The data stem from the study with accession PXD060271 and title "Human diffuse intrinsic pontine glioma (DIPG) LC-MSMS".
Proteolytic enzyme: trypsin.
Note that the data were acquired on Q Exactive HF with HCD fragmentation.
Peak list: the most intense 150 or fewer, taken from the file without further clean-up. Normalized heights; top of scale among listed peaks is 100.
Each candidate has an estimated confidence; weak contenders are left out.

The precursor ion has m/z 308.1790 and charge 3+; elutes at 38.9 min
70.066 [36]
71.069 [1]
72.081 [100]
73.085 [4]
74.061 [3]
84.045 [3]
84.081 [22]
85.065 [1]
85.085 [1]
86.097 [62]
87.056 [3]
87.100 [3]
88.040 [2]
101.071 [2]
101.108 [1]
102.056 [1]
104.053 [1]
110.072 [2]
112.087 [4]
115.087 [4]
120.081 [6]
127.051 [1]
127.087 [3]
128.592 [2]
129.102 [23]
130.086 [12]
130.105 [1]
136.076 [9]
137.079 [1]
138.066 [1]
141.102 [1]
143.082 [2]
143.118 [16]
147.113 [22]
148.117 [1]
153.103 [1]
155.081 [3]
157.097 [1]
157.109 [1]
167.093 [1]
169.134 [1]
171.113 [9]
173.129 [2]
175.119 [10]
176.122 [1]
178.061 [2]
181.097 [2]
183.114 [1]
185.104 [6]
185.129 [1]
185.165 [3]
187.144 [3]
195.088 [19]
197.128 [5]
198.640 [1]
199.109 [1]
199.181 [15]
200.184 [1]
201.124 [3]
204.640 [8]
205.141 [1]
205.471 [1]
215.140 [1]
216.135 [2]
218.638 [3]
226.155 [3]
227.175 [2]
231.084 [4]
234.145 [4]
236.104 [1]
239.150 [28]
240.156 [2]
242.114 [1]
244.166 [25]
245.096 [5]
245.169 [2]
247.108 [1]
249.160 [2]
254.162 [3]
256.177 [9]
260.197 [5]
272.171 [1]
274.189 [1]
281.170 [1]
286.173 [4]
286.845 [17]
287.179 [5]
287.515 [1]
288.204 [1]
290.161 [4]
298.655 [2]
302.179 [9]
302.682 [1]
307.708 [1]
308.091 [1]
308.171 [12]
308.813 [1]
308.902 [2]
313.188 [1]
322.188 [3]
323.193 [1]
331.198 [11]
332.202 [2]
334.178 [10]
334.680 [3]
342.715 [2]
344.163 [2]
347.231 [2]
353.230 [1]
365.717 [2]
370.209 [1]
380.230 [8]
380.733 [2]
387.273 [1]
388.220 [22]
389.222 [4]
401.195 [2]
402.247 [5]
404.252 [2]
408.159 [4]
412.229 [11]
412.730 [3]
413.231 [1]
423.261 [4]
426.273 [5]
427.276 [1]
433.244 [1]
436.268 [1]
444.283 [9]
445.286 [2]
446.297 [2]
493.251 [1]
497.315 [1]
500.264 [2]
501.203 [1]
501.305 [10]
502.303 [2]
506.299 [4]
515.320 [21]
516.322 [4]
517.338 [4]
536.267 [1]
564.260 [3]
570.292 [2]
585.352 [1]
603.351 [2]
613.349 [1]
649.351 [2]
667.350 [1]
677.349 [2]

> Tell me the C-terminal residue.
The residue is lysine (K).

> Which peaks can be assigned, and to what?
y1 at 147.113, y1++ at 74.061, y2 at 260.197, y3 at 423.261, y4 at 570.292, y5 at 667.350, y5++ at 334.178, y6++ at 412.229, b2 at 256.177, b2++ at 128.592, b3 at 353.230, b4 at 500.264, y1-H2O at 129.102, y1-NH3 at 130.086, y4-CH4SO at 506.299, y5-CH4SO at 603.351, y5-CH4SO++ at 302.179, y6-CH4SO++ at 380.230, b2-NH3 at 239.150, b2-NH3++ at 120.081, b4-CH4SO at 436.268, prec-CH4SO+++ at 286.845, internal PM[Oxidation] at 245.096, internal RP at 254.162, internal RPM[Oxidation] at 401.195, internal PM[Oxidation]Y at 408.159, internal RPM[Oxidation]Y at 564.260, Imm-P at 70.066, Imm-V at 72.081, Imm-K-NH3 at 84.081, Imm-L/I at 86.097, Imm-K at 101.108, Imm-M at 104.053, Imm-R-NH3 at 112.087, Imm-Y at 136.076, Imm-P isotope at 71.069, Imm-V isotope at 73.085, Imm-K-NH3 isotope at 85.085, Imm-L/I isotope at 87.100, y1-H2O isotope at 130.105, Imm-Y isotope at 137.079, y1 isotope at 148.117, b2-NH3 isotope at 240.156, prec-CH4SO+++ isotope at 287.179, prec-CH4SO+++ 2nd isotope at 287.515, y5-CH4SO++ isotope at 302.682, y5++ isotope at 334.680, y6-CH4SO++ isotope at 380.733, y6++ isotope at 412.730, y6++ 2nd isotope at 413.231

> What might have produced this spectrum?
VRPM[Oxidation]YLK [confident, 99%]

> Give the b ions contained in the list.
b2, b3 and b4.

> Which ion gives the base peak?
The peak at m/z 72.081 is Imm-V: the immonium ion of valine.